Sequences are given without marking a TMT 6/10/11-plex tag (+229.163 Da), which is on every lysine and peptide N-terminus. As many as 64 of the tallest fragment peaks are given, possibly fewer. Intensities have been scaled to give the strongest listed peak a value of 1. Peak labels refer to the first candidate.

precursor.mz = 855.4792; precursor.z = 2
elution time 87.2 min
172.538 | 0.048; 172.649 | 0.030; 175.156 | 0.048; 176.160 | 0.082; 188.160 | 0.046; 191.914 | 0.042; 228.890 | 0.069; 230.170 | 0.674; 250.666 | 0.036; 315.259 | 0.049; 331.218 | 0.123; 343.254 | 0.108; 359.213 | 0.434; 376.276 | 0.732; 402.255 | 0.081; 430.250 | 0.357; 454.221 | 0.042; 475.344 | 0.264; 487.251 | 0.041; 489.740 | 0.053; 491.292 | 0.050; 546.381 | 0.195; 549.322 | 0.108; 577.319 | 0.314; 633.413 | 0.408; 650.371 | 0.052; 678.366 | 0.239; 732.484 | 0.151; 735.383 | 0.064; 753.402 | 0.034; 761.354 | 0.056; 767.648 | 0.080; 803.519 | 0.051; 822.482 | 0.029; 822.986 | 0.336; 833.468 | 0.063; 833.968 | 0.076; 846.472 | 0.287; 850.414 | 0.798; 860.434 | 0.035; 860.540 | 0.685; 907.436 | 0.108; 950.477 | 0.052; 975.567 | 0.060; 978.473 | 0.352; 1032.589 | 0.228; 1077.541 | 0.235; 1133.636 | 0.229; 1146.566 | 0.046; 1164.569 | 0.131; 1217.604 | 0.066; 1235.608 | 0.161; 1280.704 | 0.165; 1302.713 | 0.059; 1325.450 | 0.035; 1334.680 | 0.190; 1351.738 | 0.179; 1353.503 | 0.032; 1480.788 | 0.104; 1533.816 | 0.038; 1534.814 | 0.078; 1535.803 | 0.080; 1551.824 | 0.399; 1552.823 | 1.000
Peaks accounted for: 376.276 = y1, 475.344 = y2, 546.381 = y3, 633.413 = y4, 732.484 = y5, 803.519 = y6, 860.540 = y7, 975.567 = y8, 1032.589 = y9, 1133.636 = y10, 1280.704 = y11, 1351.738 = y12, 359.213 = b1, 430.250 = b2, 577.319 = b3, 678.366 = b4, 735.383 = b5, 850.414 = b6, 907.436 = b7, 978.473 = b8, 1077.541 = b9, 1164.569 = b10, 1235.608 = b11, 1334.680 = b12, 1146.566 = b10-H2O, 1217.604 = b11-H2O, 331.218 = a1, 402.255 = a2, 549.322 = a3, 650.371 = a4, 950.477 = a8, 846.472 = precursor-H2O^2+, 230.170 = intact tag
Rank 1: EAFTGDGAVSAVK
Confidence in the match: very high
Modified residues: only the fixed ones | Chemical formula: C70[13C]8H126N16[15N]2O24 | Calculated mass: 1708.9401 Da | Error: +2.2 ppm | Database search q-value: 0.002 | Observed mass: 1708.944 Da | Residues whose order the peaks leave open: none

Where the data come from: Derived from Lacticaseibacillus rhamnosus. Conditions of this sample: strain: BS-Pro-8 (KCTC 15876BP); material: bacterial vesicles (extracellular vesicles and cell-derived vesicles, pooled); method: TMT 6-plex, nano-LC C18, Orbitrap Exploris 480; tmt channels: extracellular vesicles and cell-derived vesicles. Proteins were subjected to digestion with trypsin. Fragmented by HCD.